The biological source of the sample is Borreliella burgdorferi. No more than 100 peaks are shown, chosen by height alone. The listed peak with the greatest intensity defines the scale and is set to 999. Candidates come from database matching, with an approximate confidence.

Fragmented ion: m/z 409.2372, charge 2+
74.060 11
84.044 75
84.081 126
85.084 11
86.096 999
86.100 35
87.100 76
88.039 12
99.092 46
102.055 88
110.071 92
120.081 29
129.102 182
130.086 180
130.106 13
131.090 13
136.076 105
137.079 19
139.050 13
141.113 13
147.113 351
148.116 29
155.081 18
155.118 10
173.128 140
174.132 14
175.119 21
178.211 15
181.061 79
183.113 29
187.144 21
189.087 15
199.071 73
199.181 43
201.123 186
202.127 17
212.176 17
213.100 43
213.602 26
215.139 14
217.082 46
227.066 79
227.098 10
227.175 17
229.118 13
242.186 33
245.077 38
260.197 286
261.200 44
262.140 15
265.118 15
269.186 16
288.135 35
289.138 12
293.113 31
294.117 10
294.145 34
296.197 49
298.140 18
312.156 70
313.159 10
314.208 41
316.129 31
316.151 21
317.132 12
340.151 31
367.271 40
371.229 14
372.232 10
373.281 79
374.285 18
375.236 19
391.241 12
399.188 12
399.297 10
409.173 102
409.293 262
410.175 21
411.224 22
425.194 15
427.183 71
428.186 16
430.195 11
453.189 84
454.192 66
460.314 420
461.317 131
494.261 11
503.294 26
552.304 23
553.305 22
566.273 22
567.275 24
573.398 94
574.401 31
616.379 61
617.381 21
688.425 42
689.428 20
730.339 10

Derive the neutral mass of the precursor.
816.460 Da [(m/z − 1.00728) × 2].

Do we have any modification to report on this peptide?
Yes. The peptide carries the following: acetylation on the N-terminus and deamidation on N2.

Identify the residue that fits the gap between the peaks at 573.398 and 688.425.
A gap of 115.027 fits asparagine (N) with deamidation, residue mass 115.027.

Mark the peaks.
147.113 y1 +K | 260.197 y2 +I | 373.281 y3 +L | 460.314 y4 +S | 573.398 y5 +L | 688.425 y6 +N(+0.98) | 245.077 b2 +(+42.01)-SN(+0.98) | 129.102 y1-H2O | 130.086 y1-NH3 | 242.186 y2-H2O | 227.066 b2-H2O | 340.151 b3-H2O | 427.183 b4-H2O | 102.055 a1 | 217.082 a2 | 173.128 int(LS-CO) | 183.113 int(LS-H2O) | 199.181 int(LI-CO) | 201.123 int(LS) | 227.175 int(LI) | 229.118 int(N(+0.98)L) | 296.197 int(LSL-H2O) | 298.140 int(N(+0.98)LS-H2O) | 314.208 int(LSL) | 316.151 int(N(+0.98)LS) | 84.081 K-NH3 immonium | 86.096 L/I immonium | 85.084 K-NH3 immonium isotope | 87.100 L/I immonium isotope | 130.106 y1-H2O isotope | 131.090 y1-NH3 isotope | 148.116 y1 isotope | 174.132 int(LS-CO) isotope | 202.127 int(LS) isotope | 261.200 y2 isotope | 374.285 y3 isotope | 428.186 b4-H2O isotope | 461.317 y4 isotope | 574.401 y5 isotope | 689.428 y6 isotope

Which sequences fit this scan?
(+42.01)-SN(+0.98)LSLIK
Match confidence: 0.99